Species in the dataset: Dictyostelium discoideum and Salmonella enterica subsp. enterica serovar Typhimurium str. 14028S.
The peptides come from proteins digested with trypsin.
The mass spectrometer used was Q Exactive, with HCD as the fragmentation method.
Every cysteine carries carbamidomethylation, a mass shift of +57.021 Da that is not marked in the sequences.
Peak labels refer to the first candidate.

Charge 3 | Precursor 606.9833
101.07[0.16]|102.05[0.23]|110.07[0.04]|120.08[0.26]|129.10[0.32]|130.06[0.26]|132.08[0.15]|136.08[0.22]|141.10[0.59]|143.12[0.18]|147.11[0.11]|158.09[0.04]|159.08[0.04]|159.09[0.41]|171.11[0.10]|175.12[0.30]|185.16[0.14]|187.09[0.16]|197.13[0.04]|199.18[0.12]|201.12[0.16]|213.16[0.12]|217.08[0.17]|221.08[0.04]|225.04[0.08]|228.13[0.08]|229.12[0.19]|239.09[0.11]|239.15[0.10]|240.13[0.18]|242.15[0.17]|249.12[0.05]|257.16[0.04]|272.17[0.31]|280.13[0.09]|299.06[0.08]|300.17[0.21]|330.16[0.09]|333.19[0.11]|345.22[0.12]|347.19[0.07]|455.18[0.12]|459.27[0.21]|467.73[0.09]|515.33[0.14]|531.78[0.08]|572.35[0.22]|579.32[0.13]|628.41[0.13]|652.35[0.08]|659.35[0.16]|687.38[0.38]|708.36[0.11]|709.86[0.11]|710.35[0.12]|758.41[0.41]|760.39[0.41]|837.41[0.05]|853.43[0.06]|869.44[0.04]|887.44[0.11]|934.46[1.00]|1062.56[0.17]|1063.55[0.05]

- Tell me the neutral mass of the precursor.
  Neutral mass = 3 × (m/z − 1.00728) = 1817.928 Da.

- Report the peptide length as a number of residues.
  15 residues in total.

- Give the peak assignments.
  175.12,y1
333.19,y3
579.32,y5
708.36,y6
837.41,y7
934.46,y8
467.73,y8^2
1062.56,y9
531.78,y9^2
652.35,y11^2
709.86,y12^2
760.39,y13^2
853.43,y14^2
300.17,b2
158.09,y1-NH3
272.17,a2
330.16,internal TDL
101.07,immonium Q
102.05,immonium E
120.08,immonium F
159.09,immonium W

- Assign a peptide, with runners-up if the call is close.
  LWTDLQKPEEFVGTR
Probability: 99%

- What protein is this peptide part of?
  Protein SEY1 homolog (DDB_0206311, Q54W90, Dictyostelium discoideum), residues 300 to 314.

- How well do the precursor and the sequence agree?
  The theoretical value, m/z 606.9843, yields a relative error of -1.7 ppm.